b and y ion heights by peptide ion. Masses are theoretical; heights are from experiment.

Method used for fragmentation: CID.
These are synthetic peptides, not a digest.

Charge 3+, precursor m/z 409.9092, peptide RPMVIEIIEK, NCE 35
147.113, 80 = y(1)
193.104, 30 = b(3)(2+)
242.639, 280 = b(4)(2+)
251.665, 200 = y(4)(2+)
254.161, 460 = b(2)
276.155, 120 = y(2)
299.181, 470 = b(5)(2+)
316.187, 190 = y(5)(2+)
363.702, 780 = b(6)(2+)
372.729, 920 = y(6)(2+)
385.202, 270 = b(3)
389.239, 470 = y(3)
420.244, 260 = b(7)(2+)
422.263, 40 = y(7)(2+)
476.786, 160 = b(8)(2+)
484.270, 1000 = b(4)
487.783, 820 = y(8)(2+)
502.324, 380 = y(4)
541.307, 240 = b(9)(2+)
597.354, 190 = b(5)
631.366, 790 = y(5)
726.397, 220 = b(6)
744.450, 310 = y(6)
839.481, 20 = b(7)

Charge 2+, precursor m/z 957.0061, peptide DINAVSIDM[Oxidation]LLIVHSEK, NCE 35
712.399, 250 = y(6)
825.483, 1000 = y(7)
842.951, 250 = y(15)(2+)
938.567, 750 = y(8)
1400.745, 500 = y(12)

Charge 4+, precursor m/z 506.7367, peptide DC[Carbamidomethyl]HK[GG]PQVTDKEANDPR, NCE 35
175.119, 20 = y(1)
272.172, 350 = y(2)
440.690, 40 = b(6)(2+)
457.228, 20 = y(12)(3+)
472.725, 10 = y(8)(2+)
490.224, 60 = b(7)(2+)
523.249, 30 = y(9)(2+)
540.748, 50 = b(8)(2+)
546.583, 50 = b(13)(3+)
572.783, 50 = y(10)(2+)
584.925, 1000 = b(14)(3+)
636.813, 10 = y(11)(2+)
655.262, 20 = b(4)
685.339, 10 = y(12)(2+)

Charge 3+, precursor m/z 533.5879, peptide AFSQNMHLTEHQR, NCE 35
219.113, 50 = b(2)
392.209, 10 = y(6)(2+)
440.236, 20 = y(3)
460.738, 140 = y(7)(2+)
515.742, 100 = b(9)(2+)
526.259, 20 = y(8)(2+)
569.279, 10 = y(4)
583.280, 60 = y(9)(2+)
647.309, 80 = y(10)(2+)
648.793, 20 = b(11)(2+)
670.327, 20 = y(5)
690.826, 1000 = y(11)(2+)
764.360, 30 = y(12)(2+)

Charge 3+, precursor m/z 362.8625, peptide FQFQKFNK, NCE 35
147.113, 20 = y(1)
204.616, 10 = y(3)(2+)
261.156, 20 = y(2)
268.663, 40 = y(4)(2+)
276.134, 300 = b(2)
332.692, 30 = y(5)(2+)
340.182, 20 = b(5)(2+)
406.227, 1000 = y(6)(2+)
408.224, 110 = y(3)
423.203, 20 = b(3)
470.256, 420 = y(7)(2+)
536.319, 50 = y(4)
551.261, 20 = b(4)

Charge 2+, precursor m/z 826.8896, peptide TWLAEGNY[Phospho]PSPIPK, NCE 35
244.166, 220 = y(2)
288.134, 200 = b(2)
357.250, 50 = y(3)
401.218, 250 = b(3)
441.212, 10 = y(7)(2+)
454.302, 190 = y(4)
472.255, 180 = b(4)
498.234, 20 = y(8)(2+)
526.744, 50 = y(9)(2+)
541.334, 80 = y(5)
591.266, 50 = y(10)(2+)
601.298, 250 = b(5)
626.784, 160 = y(11)(2+)
638.387, 830 = y(6)
658.320, 70 = b(6)
683.326, 470 = y(12)(2+)
772.362, 140 = b(7)
776.366, 110 = y(13)(2+)
881.417, 210 = y(7)
995.460, 190 = y(8)
1015.392, 390 = b(8)
1052.481, 930 = y(9)
1112.445, 30 = b(9)
1181.524, 380 = y(10)
1199.477, 50 = b(10)
1252.561, 590 = y(11)
1365.645, 270 = y(12)
1409.614, 1000 = b(12)
1506.667, 80 = b(13)

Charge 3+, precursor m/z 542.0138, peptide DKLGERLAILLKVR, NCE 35
175.119, 20 = y(1)
244.129, 60 = b(2)
258.187, 20 = y(4)(2+)
274.187, 30 = y(2)
314.729, 60 = y(5)(2+)
357.213, 70 = b(3)
371.271, 40 = y(6)(2+)
402.282, 130 = y(3)
406.789, 20 = y(7)(2+)
414.235, 10 = b(4)
442.253, 50 = b(8)(2+)
463.331, 30 = y(8)(2+)
498.795, 120 = b(9)(2+)
515.366, 300 = y(4)
555.338, 60 = b(10)(2+)
605.903, 50 = y(10)(2+)
611.880, 50 = b(11)(2+)
628.450, 190 = y(5)
634.414, 720 = y(11)(2+)
675.927, 20 = b(12)(2+)
690.956, 1000 = y(12)(2+)
699.378, 20 = b(6)
725.461, 40 = b(13)(2+)
741.535, 70 = y(6)
755.004, 10 = y(13)(2+)
812.462, 40 = b(7)
883.500, 30 = b(8)
925.656, 20 = y(8)
996.584, 40 = b(9)
1109.668, 10 = b(10)